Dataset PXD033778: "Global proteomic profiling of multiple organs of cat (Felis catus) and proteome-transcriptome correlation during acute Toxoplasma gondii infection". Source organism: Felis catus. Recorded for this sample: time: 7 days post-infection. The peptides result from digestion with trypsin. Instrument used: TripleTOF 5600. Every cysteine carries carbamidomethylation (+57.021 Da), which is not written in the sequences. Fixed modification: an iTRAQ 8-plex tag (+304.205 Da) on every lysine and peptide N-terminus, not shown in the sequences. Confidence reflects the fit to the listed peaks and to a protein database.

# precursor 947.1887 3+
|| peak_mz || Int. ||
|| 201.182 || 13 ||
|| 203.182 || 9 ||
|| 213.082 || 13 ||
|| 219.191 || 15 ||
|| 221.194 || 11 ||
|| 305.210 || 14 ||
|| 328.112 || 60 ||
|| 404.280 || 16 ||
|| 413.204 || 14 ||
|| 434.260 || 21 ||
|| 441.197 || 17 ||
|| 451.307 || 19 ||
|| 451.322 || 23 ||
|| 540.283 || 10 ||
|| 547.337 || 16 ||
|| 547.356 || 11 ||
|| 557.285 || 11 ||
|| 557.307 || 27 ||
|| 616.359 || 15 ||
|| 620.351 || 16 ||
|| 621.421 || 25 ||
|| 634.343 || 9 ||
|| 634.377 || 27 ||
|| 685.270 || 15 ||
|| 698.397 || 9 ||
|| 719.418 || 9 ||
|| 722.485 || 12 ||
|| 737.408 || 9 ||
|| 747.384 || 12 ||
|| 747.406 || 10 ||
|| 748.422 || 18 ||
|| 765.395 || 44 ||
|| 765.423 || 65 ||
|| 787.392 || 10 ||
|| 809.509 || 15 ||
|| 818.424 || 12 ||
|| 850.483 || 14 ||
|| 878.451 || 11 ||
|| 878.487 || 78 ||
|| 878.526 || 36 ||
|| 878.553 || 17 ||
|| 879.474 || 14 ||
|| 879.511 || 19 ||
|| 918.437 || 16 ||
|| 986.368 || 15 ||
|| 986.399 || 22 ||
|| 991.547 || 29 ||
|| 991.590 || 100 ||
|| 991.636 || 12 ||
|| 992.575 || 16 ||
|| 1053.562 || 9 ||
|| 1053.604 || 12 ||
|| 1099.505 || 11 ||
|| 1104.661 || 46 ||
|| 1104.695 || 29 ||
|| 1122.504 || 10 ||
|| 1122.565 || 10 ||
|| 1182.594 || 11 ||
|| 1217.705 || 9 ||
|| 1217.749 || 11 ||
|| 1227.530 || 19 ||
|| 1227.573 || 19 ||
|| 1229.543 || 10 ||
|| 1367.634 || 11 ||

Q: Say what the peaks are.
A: 451.322 = y1 +K, 621.421 = y3 +GL, 722.485 = y4 +T, 809.509 = y5 +S, 1053.562 = y7 +DE, 1182.594 = y8 +E, 434.260 = b1 +E, 547.337 = b2 +L, 634.377 = b3 +S, 765.423 = b4 +M, 878.487 = b5 +I, 991.590 = b6 +I, 1104.661 = b7 +L, 1217.749 = b8 +L, 616.359 = b3-H2O, 747.406 = b4-H2O, 441.197 = LPDD internal, 685.270 = PDDIED internal

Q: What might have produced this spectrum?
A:
* ELSMIILLPDDIEDESTGLK | almost certain, 99%

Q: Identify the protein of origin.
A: Serpin domain-containing protein (SERPINB1, A0ABI7ZJH1), residues 301 to 320.

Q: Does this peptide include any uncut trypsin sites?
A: None present.